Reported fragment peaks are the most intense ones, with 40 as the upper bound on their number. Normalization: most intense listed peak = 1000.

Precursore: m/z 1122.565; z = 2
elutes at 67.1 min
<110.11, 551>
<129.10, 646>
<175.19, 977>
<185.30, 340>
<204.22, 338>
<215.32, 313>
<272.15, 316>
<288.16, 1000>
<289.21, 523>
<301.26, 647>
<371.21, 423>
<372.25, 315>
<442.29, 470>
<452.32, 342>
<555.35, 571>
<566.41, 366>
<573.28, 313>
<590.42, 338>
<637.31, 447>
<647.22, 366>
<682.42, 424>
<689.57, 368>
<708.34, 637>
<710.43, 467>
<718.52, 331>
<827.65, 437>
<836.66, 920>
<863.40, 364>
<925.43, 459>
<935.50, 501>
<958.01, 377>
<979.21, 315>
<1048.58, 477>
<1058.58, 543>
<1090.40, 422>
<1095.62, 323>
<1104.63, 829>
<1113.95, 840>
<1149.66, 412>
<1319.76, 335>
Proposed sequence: SEALTAHNTGLTLNIAANYGGR 0.90
Calculated mass: 2243.1295 Da
Marked peaks:
  110.11 immonium H
  175.19 y1
  288.16 b3
  289.21 y3
  452.32 y4
  555.35 b6-H2O
  566.41 y5
  573.28 b6
  637.31 y6
  682.42 a7
  708.34 y7
  710.43 b7
  836.66 y16^2
  925.43 b9
  935.50 y9
  979.21 y19^2
  1048.58 y10
  1095.62 b11
  1113.95 prec-H2O^2
  1149.66 y11
  1319.76 y13

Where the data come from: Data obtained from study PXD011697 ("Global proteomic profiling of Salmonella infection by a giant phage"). Conditions of this sample: organism: Salmonella enterica serovar Typhimurium; material: cells; medium: M9CA medium with glucose. Protease: trypsin. The instrument used was Orbitrap Fusion Lumos. Fragment masses are of low resolution, good to about 0.5 m/z.